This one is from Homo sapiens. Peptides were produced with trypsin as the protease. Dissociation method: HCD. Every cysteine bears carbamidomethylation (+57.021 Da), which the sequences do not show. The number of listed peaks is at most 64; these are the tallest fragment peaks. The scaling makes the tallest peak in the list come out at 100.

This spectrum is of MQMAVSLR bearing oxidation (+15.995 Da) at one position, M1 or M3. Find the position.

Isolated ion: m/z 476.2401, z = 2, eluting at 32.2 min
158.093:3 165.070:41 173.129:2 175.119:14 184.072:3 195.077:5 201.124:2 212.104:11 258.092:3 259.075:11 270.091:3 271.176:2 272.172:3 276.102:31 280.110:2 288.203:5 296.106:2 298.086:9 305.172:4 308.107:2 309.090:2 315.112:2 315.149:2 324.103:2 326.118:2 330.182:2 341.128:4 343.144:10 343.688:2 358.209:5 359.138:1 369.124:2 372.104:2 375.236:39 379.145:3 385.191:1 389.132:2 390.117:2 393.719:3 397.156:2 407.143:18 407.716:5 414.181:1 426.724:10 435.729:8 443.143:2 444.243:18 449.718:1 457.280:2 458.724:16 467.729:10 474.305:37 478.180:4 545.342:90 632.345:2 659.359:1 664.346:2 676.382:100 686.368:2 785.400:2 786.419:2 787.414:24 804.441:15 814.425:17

The observation of b2 at 276.102, y6 at 676.382 and y7 at 804.441 is consistent with M1 and inconsistent with M3. site: M1 | peptide: M[Oxidation]QMAVSLR.

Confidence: 99%
Fragment annotation:
175.119 y1
288.203 y2
375.236 y3
474.305 y4
545.342 y5
676.382 y6
804.441 y7
276.102 b2
407.143 b3
478.180 b4
158.093 y1-NH3
271.176 y2-NH3
358.209 y3-NH3
457.280 y4-NH3
659.359 y6-NH3
330.182 y6-NH3++
787.414 y7-NH3
393.719 y7-H2O++
212.104 b2-CH4SO
258.092 b2-H2O
259.075 b2-NH3
343.144 b3-CH4SO
389.132 b3-H2O
390.117 b3-NH3
414.181 b4-CH4SO
379.145 a3
444.243 p-CH4SO++
467.729 p-NH3++
173.129 internal SL-CO
201.124 internal SL